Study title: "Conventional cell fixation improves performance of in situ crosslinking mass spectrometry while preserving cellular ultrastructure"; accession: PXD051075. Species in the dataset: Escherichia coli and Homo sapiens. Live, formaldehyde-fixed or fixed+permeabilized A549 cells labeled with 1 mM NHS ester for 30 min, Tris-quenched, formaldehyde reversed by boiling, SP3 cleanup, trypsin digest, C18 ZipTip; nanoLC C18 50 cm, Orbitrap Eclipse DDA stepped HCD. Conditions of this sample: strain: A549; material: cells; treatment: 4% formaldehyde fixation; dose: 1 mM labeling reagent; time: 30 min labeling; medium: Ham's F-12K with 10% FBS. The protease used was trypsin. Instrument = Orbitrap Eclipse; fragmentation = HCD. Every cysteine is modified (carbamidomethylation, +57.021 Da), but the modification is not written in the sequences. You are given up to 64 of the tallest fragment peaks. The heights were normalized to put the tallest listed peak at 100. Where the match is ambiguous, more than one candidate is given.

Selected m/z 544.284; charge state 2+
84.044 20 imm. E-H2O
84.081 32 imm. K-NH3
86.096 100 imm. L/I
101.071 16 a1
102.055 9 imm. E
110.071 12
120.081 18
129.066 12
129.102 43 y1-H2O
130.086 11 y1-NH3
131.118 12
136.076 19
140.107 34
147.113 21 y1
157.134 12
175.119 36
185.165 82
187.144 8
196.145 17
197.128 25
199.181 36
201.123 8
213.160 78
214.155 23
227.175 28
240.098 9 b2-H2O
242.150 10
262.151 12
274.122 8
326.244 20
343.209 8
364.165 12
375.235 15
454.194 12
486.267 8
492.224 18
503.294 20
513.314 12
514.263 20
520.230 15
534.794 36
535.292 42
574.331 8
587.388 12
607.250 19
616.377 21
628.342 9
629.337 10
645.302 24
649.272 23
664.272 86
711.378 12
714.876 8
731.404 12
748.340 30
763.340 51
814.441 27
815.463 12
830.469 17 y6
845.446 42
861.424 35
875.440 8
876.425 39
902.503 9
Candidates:
- QEEK[+56.0262]EQIK	30%
- ICSVDGIPAR	15%
Different peptides fit this precursor.